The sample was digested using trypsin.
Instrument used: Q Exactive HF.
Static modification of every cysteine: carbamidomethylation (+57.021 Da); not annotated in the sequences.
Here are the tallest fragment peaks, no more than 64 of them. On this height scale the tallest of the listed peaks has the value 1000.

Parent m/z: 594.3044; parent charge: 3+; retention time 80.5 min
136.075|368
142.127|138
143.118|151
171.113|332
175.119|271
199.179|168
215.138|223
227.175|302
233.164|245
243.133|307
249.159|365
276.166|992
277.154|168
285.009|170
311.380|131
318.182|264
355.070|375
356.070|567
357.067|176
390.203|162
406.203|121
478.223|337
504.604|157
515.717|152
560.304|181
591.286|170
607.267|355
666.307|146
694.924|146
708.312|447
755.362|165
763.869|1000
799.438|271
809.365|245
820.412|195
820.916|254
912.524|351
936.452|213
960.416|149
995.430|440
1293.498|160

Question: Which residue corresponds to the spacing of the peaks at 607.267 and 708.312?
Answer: The gap comes to 101.045. The residue that fits is threonine (T), residue mass 101.048.

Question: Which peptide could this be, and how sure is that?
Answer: VAFIELLGETTESDTR 99%

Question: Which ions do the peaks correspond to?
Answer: 276.166 is y2; 708.312 is y6; 995.430 is y9; 607.267 is y5; 478.223 is y4; 171.113 is b2; 175.119 is y1; 318.182 is b3; 809.365 is y7; 560.304 is b5; 390.203 is internal-FIE; 143.118 is a2